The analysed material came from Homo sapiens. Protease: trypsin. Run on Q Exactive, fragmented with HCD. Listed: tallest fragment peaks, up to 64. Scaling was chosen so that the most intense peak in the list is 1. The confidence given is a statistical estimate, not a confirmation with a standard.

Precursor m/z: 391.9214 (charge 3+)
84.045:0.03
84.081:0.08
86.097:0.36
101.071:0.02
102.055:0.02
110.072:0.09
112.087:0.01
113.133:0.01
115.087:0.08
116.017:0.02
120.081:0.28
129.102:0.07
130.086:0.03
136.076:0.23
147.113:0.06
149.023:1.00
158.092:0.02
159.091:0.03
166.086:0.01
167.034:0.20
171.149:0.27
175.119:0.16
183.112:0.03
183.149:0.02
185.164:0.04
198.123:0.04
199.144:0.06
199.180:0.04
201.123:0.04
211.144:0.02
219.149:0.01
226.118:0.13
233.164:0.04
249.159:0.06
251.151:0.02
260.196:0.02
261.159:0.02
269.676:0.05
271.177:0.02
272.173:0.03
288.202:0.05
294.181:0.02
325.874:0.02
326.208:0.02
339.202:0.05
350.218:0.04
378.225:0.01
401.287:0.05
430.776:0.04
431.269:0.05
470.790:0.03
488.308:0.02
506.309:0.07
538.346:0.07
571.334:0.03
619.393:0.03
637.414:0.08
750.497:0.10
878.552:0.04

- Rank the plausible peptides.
  VVPQLVHILR, 99%

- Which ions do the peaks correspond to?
    86.097 imm. L/I
  171.149 a2
  175.119 y1
  750.497 y6
  110.072 imm. H
  637.414 y5
  538.346 y4
  199.144 b2
  288.202 y2
  431.269 y7-NH3^2+
  269.676 y4^2+
  339.202 internal-PQL
  401.287 y3
  878.552 y7
  350.218 internal-LVH
  84.045 imm. Q-NH3
  101.071 imm. Q
  271.177 y2-NH3
  488.308 y8^2+
  158.092 y1-NH3
  326.208 y8^3+ iso1
  325.874 y8^3+
  112.087 imm. R-NH3